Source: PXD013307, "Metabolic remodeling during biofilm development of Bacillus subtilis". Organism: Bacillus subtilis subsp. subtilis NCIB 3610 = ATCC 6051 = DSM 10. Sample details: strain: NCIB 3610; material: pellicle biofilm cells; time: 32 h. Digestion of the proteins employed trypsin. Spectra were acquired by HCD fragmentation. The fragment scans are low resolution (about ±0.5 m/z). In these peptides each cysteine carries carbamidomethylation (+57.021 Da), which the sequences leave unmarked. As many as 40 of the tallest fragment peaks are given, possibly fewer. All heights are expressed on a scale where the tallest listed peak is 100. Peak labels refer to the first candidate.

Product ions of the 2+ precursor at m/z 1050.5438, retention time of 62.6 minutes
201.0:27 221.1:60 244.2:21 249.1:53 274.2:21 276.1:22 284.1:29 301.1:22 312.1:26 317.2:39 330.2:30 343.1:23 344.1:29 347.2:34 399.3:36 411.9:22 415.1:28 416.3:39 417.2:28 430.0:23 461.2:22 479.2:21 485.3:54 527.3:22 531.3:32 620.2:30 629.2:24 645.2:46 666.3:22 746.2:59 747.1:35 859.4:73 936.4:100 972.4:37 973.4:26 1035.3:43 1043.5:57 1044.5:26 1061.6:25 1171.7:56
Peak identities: {"274.2": "y2 +VR", "485.3": "y4 +PN", "645.2": "y5 +C", "746.2": "y6 +T", "859.4": "y7 +L", "972.4": "y8 +L", "1043.5": "y9 +A", "1171.7": "y10 +Q", "301.1": "b3 +NSV", "416.3": "b4 +D", "284.1": "b3-NH3", "747.1": "y6 M+1", "973.4": "y8 M+1", "1044.5": "y9 M+1"}
Candidates, best first:
  NSVDLTADLQALLTCPNVR [0.99]
Formula: C88H150N26O31S
Mass error: +2.4 ppm
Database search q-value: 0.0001
From protein: Phosphoenolpyruvate carboxykinase (ATP) (pckA, P54418)
Protein positions: 2-20
Taxon: Bacillus subtilis
Observed mass: 2099.073 Da
Stretches of unproven order: N1-V3, L5-L9, P16-N17, V18-R19